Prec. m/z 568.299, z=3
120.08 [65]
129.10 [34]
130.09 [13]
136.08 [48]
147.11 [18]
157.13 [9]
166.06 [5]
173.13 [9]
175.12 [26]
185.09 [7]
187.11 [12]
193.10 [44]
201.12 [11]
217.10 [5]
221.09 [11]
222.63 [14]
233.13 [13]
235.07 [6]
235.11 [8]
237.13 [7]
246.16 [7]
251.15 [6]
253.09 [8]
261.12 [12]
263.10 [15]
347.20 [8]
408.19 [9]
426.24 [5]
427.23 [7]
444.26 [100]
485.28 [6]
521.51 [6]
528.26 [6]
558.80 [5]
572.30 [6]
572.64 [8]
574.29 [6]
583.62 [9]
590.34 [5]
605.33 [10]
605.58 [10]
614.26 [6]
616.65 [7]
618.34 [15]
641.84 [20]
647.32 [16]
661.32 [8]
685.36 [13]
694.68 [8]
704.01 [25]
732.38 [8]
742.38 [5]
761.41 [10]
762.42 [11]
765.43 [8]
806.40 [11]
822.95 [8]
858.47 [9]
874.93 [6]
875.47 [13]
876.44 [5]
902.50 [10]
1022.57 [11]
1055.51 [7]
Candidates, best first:
1. GYISPYFINTSKGQK [0.99]
PTMs: none; Elemental formula: C79H119N19O23; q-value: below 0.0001; Protein match: 60 kDa heat shock protein, mitochondrial (HSPD1, P10809); Protein's organism: Homo sapiens; Neutral mass: 1701.875 Da
Assigned peaks: 147.11 (y1) | 1022.57 (y9) | 641.84 (y11++) | 685.36 (y12++) | 221.09 (b2) | 129.10 (y1-H2O) | 130.09 (y1-NH3) | 858.47 (y8-NH3) | 193.10 (a2) | 408.19 (internal PYF) | 120.08 (imm F) | 136.08 (imm Y)

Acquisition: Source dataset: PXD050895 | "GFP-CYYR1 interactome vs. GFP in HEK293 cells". The sample material stems from Homo sapiens. Conditions of this sample: strain: HEK293; material: cell lysate; extract: GFP-Trap affinity pull-down. Enzyme used for proteolysis: trypsin. Tandem mass spectra were obtained on Q Exactive HF-X by means of HCD fragmentation.